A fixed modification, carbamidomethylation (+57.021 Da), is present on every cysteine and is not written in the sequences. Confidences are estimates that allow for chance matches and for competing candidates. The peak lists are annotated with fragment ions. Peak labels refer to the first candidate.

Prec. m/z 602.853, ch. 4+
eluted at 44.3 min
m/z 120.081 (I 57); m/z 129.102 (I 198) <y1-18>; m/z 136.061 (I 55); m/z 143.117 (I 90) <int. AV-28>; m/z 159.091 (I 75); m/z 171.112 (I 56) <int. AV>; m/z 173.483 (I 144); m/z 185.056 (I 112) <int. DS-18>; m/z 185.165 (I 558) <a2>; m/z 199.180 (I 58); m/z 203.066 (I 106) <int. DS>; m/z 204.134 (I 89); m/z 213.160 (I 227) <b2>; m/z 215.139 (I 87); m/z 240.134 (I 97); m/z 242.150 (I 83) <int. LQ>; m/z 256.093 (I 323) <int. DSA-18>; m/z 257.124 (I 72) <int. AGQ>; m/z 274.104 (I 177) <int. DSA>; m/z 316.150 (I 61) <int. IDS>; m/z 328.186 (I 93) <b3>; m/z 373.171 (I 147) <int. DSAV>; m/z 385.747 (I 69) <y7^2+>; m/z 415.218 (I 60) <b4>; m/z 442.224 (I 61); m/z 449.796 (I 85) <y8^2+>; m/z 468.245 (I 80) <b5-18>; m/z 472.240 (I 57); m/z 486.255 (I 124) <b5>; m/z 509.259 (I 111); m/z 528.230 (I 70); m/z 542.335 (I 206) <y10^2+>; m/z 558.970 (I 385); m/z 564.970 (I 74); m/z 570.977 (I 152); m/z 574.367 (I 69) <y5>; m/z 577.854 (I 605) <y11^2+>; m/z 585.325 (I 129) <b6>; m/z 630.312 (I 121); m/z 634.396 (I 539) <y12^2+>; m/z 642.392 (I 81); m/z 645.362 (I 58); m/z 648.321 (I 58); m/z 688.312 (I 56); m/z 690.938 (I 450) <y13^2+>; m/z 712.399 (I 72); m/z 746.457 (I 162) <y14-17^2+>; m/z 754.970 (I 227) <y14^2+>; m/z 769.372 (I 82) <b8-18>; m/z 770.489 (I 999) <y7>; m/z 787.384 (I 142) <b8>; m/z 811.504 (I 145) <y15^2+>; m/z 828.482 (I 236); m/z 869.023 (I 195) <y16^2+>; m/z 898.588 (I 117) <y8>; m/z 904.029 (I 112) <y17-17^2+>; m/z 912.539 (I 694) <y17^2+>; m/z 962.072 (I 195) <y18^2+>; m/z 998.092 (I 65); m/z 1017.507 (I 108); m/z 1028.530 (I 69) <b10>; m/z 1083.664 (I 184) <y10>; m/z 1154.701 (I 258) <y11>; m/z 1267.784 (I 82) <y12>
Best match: VIDSAVSDLQLIAGQKPVVTRAK [99%]
Modified residues: none
Formula: C106H186N30O33
Share of listed intensity explained: 78%
Protein's organism: Alicyclobacillus acidoterrestris
Residues the ladder does not order: V1-I2, G14-Q15, P17-V18, V19-K23

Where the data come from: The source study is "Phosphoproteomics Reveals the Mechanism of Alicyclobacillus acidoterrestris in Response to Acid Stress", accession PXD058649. The analysed material came from Alicyclobacillus acidoterrestris. Cells ground in liquid nitrogen, lysed in urea buffer, TCA precipitated, trypsin digested, reduced and alkylated; phosphopeptides enriched; LC-MS/MS on Q Exactive HF. Proteins were digested with trypsin. Spectra from Q Exactive HF, fragmentation method HCD.